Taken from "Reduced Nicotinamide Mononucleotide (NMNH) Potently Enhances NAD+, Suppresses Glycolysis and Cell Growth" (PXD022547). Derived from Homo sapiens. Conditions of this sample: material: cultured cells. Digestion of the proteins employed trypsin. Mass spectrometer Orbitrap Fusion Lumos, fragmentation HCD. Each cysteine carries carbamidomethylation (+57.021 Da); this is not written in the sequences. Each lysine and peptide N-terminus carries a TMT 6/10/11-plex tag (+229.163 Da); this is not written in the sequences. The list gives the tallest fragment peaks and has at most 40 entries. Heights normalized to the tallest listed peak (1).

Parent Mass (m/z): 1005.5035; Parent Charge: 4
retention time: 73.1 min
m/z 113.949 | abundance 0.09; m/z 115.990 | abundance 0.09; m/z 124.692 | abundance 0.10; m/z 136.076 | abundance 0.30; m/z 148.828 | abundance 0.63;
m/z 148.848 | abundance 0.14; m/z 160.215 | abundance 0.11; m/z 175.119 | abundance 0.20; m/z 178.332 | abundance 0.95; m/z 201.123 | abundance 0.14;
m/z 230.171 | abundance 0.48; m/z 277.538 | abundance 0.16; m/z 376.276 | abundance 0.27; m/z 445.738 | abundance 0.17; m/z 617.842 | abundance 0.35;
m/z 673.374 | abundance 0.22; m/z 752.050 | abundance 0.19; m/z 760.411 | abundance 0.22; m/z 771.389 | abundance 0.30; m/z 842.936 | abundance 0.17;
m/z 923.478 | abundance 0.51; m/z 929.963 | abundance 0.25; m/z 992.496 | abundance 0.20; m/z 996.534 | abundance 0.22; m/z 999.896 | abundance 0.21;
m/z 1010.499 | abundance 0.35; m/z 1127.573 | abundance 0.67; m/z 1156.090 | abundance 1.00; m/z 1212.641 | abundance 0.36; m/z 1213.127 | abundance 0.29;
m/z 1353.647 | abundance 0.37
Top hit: ISENSYSLDDLEIGPGQLSSSTFDSEKNESRR
How sure: 90%
Elemental formula: C164[13C]8H274N44[15N]2O64
Share of listed intensity explained: 61%
Protein match: LIM domain and actin-binding protein 1 (LIMA1, Q9UHB6)
Protein positions: 224-255
Taxon: Homo sapiens
Observed mass: 4017.985 Da
Peak assignments: imm Y (136.08), y1 (175.12), internal-SL (201.12), whole tag (230.17), y8^2 (617.84), b4 (673.37), y18^3 (752.05), b5 (760.41), y12^2 (842.94), b6 (923.48), y14^2 (929.96), b7-H2O (992.50), b7 (1010.50), y18^2 (1127.57), y19^2 (1156.09), y20^2 (1212.64), b10 (1353.65)